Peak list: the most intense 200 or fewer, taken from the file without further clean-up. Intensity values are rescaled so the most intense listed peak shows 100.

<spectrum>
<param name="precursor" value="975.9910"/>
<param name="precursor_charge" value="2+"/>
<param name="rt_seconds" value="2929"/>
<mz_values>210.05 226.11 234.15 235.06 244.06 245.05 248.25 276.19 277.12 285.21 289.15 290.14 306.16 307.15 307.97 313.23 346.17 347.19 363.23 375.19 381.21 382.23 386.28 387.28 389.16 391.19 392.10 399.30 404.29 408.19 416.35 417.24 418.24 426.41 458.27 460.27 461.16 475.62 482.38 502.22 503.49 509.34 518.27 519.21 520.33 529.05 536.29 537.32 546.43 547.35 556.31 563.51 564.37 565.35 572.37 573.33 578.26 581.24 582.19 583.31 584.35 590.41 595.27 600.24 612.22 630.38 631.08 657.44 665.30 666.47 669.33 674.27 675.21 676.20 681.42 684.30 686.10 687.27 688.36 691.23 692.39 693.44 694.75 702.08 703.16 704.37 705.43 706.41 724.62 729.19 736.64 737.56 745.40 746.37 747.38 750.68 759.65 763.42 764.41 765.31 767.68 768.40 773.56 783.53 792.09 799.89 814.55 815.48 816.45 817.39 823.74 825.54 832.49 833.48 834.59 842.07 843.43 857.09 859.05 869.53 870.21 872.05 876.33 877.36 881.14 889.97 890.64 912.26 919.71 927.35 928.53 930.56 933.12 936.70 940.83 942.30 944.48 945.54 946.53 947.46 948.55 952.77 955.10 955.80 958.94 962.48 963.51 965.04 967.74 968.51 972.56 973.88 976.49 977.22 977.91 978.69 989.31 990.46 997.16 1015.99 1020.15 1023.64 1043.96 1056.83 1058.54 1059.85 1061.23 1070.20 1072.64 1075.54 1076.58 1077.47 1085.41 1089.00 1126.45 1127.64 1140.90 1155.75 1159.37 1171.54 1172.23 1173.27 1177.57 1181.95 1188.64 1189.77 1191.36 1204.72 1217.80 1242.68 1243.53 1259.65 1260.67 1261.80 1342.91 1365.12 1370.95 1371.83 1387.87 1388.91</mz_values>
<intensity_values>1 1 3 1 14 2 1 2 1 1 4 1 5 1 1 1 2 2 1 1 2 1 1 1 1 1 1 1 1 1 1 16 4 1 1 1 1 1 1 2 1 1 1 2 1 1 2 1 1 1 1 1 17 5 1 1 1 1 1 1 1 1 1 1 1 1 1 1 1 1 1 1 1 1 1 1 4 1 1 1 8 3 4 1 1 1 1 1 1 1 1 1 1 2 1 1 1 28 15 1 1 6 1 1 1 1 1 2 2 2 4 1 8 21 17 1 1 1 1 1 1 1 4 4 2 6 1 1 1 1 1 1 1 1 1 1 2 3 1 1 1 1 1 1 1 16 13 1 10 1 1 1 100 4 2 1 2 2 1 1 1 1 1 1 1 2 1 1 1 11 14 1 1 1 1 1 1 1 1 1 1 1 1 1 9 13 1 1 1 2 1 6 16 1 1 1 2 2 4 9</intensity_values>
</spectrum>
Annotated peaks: 234.15 (y2+), 381.21 (y3+), 509.34 (y4+), 665.30 (y5+), 833.48 (y7+), 962.48 (y8+), 1075.54 (y9+), 1188.64 (y10+), 1259.65 (y11+), 1387.87 (y12+), 694.75 (y12++), 768.40 (y13++), 289.15 (b2+), 417.24 (b3+), 564.37 (b4+), 692.39 (b5+), 763.42 (b6+), 876.33 (b7+), 363.23 (y3-H2O+), 815.48 (y7-H2O+), 944.48 (y8-H2O+), 945.54 (y8-NH3+), 547.35 (b4-NH3+), 675.21 (b5-NH3+), 745.40 (b6-H2O+), 746.37 (b6-NH3+), 972.56 (b8-NH3+), 536.29 (a4+), 382.23 (y3+ isotope), 418.24 (b3+ isotope), 565.35 (b4+ isotope), 676.20 (b5-NH3+ isotope), 693.44 (b5+ isotope), 747.38 (b6-NH3+ isotope), 764.41 (b6+ isotope), 946.53 (y8-NH3+ isotope)
Top hit: [Acetyl]-MDQFQALIEPARQFSK (confidence 99%)
Modified residues: acetylation on the N-terminus
Molecular formula: C87H135N23O26S
Calculated mass: 1949.9669 Da
Intensity explained: 36%
Protein: Protein transport protein Sec61 subunit gamma (sec-61.G, Q19967)
Organism: Caenorhabditis elegans
Neutral mass: 1949.967 Da

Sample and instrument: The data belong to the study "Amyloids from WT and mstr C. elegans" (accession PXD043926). Sample: Caenorhabditis elegans. Sample details: strain: N2; genotype: wild type; material: whole worms; time: young adult; extract: amyloid enrichment (water-recovered, NaCl-precipitated insoluble fraction). Proteins were proteolysed with trypsin. How were the spectra acquired? On Orbitrap Fusion Lumos, using HCD. MS2 resolution: low (0.5 m/z tolerance).